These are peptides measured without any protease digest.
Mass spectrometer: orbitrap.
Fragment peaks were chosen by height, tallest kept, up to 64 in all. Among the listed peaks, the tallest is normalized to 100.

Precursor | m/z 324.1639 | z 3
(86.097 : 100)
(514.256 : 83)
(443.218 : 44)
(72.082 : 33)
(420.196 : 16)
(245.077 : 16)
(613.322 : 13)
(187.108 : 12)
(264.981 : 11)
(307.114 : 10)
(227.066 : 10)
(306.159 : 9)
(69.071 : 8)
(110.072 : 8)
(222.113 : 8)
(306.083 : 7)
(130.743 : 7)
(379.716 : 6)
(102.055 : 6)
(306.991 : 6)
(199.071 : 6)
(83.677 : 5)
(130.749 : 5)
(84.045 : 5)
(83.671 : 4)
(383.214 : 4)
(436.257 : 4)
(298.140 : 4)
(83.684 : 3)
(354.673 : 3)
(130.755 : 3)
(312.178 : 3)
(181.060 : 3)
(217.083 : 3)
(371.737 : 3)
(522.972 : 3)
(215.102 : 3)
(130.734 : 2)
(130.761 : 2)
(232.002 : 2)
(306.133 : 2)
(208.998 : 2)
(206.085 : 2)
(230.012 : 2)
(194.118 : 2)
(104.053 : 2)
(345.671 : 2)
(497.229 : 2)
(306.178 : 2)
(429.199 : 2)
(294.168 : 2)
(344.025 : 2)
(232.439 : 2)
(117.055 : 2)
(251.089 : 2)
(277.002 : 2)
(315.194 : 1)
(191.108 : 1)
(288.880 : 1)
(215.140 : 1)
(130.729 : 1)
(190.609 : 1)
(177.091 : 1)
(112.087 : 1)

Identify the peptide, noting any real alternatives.
IEDVAHRM, confident, 99%

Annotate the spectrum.
| m/z | ion |
|---|---|
| 306.159 | y2 |
| 443.218 | y3 |
| 222.113 | y3 2+ |
| 514.256 | y4 |
| 613.322 | y5 |
| 429.199 | y7 2+ |
| 497.229 | y4-NH3 |
| 420.196 | y7-H2O 2+ |
| 215.140 | a2 |
| 187.108 | int. DV-CO |
| 215.102 | int. DV |
| 217.083 | int. ED-CO |
| 227.066 | int. ED-H2O |
| 245.077 | int. ED |
| 294.168 | int. HR |
| 72.082 | immonium V |
| 84.045 | immonium E-H2O |
| 86.097 | immonium L/I |
| 102.055 | immonium E |
| 104.053 | immonium M |
| 110.072 | immonium H |
| 112.087 | immonium R-NH3 |

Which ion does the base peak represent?
That's immonium L/I at m/z 86.097, in other words the immonium ion of leucine or isoleucine.